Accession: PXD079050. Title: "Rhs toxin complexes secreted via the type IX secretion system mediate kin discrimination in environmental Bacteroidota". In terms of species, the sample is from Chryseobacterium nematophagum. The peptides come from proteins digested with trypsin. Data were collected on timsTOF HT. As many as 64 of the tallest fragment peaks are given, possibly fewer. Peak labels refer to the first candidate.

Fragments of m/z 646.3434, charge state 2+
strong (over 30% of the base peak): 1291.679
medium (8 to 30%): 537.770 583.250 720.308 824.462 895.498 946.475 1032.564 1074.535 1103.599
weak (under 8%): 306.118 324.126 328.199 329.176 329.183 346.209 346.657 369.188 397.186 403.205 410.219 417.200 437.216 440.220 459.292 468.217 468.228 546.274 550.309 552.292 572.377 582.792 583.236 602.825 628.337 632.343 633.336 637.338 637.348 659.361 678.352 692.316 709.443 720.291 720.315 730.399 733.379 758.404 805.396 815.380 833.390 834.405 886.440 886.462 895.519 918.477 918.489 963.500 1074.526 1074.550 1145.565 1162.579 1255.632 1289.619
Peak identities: 346.209 (y3 +QAK), 459.292 (y4 +I), 572.377 (y5 +L), 709.443 (y6 +H), 824.462 (y7 +D), 895.498 (y8 +A), 1032.564 (y9 +H), 1103.599 (y10 +A), 602.825 (y11(2+) +T), 397.186 (b4), 468.217 (b5 +A), 583.250 (b6 +D), 720.308 (b7 +H), 833.390 (b8 +L), 417.200 (b8(2+)), 946.475 (b9 +I), 1074.535 (b10 +Q), 537.770 (b10(2+)), 1145.565 (b11 +A), 328.199 (y3-H2O), 329.183 (y3-NH3), 815.380 (b8-H2O), 369.188 (a4), 692.316 (a7), 805.396 (a8), 918.477 (a9), 637.338 (parent-H2O(2+)), 1291.679 (parent), 437.216 (int(ADHL))
Potential peptides: {"STAHADHLIQAK": "secure, 99%"}
PTMs: none
Theoretical neutral mass: 1290.6680 Da
Mass error: +3.2 ppm
Intensity explained: 81%
Cleavages seen: 11 of 11
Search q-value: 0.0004
Order not fixed by the main ion series: none